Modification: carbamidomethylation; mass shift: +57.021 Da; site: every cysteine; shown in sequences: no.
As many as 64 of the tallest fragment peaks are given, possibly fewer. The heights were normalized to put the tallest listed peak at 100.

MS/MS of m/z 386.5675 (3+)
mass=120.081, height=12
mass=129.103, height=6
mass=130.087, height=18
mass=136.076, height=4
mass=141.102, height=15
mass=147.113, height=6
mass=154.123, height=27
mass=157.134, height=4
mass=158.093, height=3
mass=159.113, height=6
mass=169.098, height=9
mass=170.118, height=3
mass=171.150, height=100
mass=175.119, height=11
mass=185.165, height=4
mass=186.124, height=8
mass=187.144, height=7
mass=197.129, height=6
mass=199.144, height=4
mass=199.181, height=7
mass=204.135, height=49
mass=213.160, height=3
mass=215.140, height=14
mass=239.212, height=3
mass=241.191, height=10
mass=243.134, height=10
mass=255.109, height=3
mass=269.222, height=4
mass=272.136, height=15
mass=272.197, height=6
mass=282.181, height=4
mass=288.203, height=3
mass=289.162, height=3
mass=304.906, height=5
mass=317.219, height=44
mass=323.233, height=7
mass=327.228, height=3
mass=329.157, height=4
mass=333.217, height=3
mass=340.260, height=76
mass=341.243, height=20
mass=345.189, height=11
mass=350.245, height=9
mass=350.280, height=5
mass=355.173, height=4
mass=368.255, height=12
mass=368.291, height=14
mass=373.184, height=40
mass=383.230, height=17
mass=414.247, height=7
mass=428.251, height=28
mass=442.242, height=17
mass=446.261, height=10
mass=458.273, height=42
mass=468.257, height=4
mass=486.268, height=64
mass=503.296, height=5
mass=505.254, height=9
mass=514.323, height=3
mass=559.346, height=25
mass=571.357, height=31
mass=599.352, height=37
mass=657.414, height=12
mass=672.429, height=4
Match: SLRELELGLK
Confidence in the match: 0.50
Not ruled out: SLRELLEGLK - 0.35
The peaks leave doubt about the order of one residue pair.
Fragment assignments, taking the likeliest candidate:
mass=120.081, height=12 [none]
mass=129.103, height=6 [y1-H2O]
mass=130.087, height=18 [y1-NH3]
mass=136.076, height=4 [none]
mass=141.102, height=15 [none]
mass=147.113, height=6 [y1]
mass=154.123, height=27 [none]
mass=157.134, height=4 [none]
mass=158.093, height=3 [none]
mass=159.113, height=6 [y3^2+]
mass=169.098, height=9 [none]
mass=170.118, height=3 [none]
mass=171.150, height=100 [none]
mass=175.119, height=11 [none]
mass=185.165, height=4 [none]
mass=186.124, height=8 [none]
mass=187.144, height=7 [none]
mass=197.129, height=6 [none]
mass=199.144, height=4 [none]
mass=199.181, height=7 [none]
mass=204.135, height=49 [none]
mass=213.160, height=3 [none]
mass=215.140, height=14 [none]
mass=239.212, height=3 [none]
mass=241.191, height=10 [none]
mass=243.134, height=10 [none]
mass=255.109, height=3 [none]
mass=269.222, height=4 [none]
mass=272.136, height=15 [none]
mass=272.197, height=6 [none]
mass=282.181, height=4 [none]
mass=288.203, height=3 [none]
mass=289.162, height=3 [none]
mass=304.906, height=5 [none]
mass=317.219, height=44 [y3]
mass=323.233, height=7 [none]
mass=327.228, height=3 [none]
mass=329.157, height=4 [none]
mass=333.217, height=3 [none]
mass=340.260, height=76 [none]
mass=341.243, height=20 [none]
mass=345.189, height=11 [none]
mass=350.245, height=9 [none]
mass=350.280, height=5 [none]
mass=355.173, height=4 [none]
mass=368.255, height=12 [none]
mass=368.291, height=14 [none]
mass=373.184, height=40 [none]
mass=383.230, height=17 [none]
mass=414.247, height=7 [none]
mass=428.251, height=28 [none]
mass=442.242, height=17 [none]
mass=446.261, height=10 [none]
mass=458.273, height=42 [a4]
mass=468.257, height=4 [b4-H2O]
mass=486.268, height=64 [b4]
mass=503.296, height=5 [none]
mass=505.254, height=9 [none]
mass=514.323, height=3 [none]
mass=559.346, height=25 [y5]
mass=571.357, height=31 [a5]
mass=599.352, height=37 [b5]
mass=657.414, height=12 [none]
mass=672.429, height=4 [y6]

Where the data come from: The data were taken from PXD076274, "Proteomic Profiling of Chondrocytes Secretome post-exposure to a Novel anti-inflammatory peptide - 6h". Sample from Homo sapiens. Sample conditions: strain: SW1353. Peptides were generated by digestion with trypsin. Note that the instrument was Q Exactive HF.